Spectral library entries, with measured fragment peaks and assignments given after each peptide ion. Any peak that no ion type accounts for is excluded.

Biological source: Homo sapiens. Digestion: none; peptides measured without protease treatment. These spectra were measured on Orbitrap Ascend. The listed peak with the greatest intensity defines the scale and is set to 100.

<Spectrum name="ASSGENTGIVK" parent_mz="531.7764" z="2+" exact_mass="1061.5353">
<MZ>129.10 130.09 147.11 159.08 229.15 246.18 416.29 517.34 631.38 760.42 817.44 886.46 904.48 991.50</MZ>
<relInt>31 9 12 8 62 12 10 12 22 16 56 30 100 8</relInt>
<ion>"y1-18" "y1-17" "y1" "b2" "y2-17" "y2" "y4" "y5" "y6" "y7" "y8" "y9-18" "y9" "y10"</ion>
</Spectrum>
ID confidence: very strong

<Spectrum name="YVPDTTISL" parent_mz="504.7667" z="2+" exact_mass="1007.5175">
<MZ>132.10 136.08 201.12 219.13 235.14 263.14 296.12 314.13 413.20 415.18 528.27 615.30 659.30 677.32 728.38 746.39 772.39 790.40</MZ>
<relInt>32 57 15 100 92 18 17 33 4 25 21 13 16 9 5 23 10 4</relInt>
<ion>"y1" "imm. Y" "y2-18" "y2" "a2" "b2" "int(PDT-18)" "int(PDT)" "int(VPDT)" "int(PDTT)" "int(PDTTI)" "int(PDTTIS)" "b6-18" "b6" "y7-18" "y7" "b7-18" "b7"</ion>
</Spectrum>
ID confidence: very strong